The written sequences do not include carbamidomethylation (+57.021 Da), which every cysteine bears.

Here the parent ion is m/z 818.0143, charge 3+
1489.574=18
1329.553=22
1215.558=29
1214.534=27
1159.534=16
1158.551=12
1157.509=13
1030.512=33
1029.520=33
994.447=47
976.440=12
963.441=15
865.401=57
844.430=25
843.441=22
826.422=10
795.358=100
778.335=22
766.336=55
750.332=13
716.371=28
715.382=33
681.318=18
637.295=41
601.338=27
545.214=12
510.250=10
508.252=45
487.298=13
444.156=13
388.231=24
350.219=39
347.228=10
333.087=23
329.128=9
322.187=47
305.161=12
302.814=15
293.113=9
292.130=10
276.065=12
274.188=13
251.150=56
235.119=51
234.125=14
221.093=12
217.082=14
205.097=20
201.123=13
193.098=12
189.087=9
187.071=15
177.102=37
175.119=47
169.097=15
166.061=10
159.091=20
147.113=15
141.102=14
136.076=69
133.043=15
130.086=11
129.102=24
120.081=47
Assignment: LHVCGNNPACDGYEVEEGEFR, 99%
Monoisotopic mass: 2451.0220 Da | Bonds covered: 16 of 20 | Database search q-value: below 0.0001 | Protein match: DNA topoisomerase 1 (topA, B4EW25) | Protein positions: 680-700 | Species: Proteus mirabilis | Measured neutral mass: 2451.021 Da | Residues whose order the peaks leave open: L1-H2, G5-N6, P8-A9, G18-E19
Annotated peaks:
ion	m/z
y1	175.119
y2	322.187
y4	508.252
y5	637.295
y6	766.336
y7	865.401
y8	994.447
y9	1157.509
y10	1214.534
y11	1329.553
y12	1489.574
b2	251.150
b3	350.219
b4	510.250
b6	681.318
b7	795.358
b9	963.441
y2-17	305.161
y8-18	976.440
b7-17	778.335
int(PA-28)	141.102
int(PA)	169.097
int(EG)	187.071
int(GY-28)	193.098
int(GY)	221.093
int(CD)	276.065
int(YE)	293.113
int(PAC)	329.128
int(CDG)	333.087
int(PACD)	444.156
imm(F)	120.081
imm(C(cam))	133.043
imm(Y)	136.076
Probable co-eluting peptide: GFSEGEWQNNVNVR [z=2] - b2 205.097, y2 274.188, b3 292.130, y3 388.231, y4 487.298, y5 601.338, y6 715.382, y7 843.441, y8 1029.520

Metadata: The study covers Candida albicans and Proteus mirabilis HI4320. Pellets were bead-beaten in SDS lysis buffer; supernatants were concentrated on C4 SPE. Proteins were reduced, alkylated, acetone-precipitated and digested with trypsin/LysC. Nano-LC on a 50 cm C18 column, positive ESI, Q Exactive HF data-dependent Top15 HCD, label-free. Recorded for this sample: strain: HI4320; medium: KBM cell culture medium; treatment: none (unconditioned medium); time: 5 h. Enzymatic digestion was performed using trypsin. Measurements were performed with Q Exactive HF as the instrument.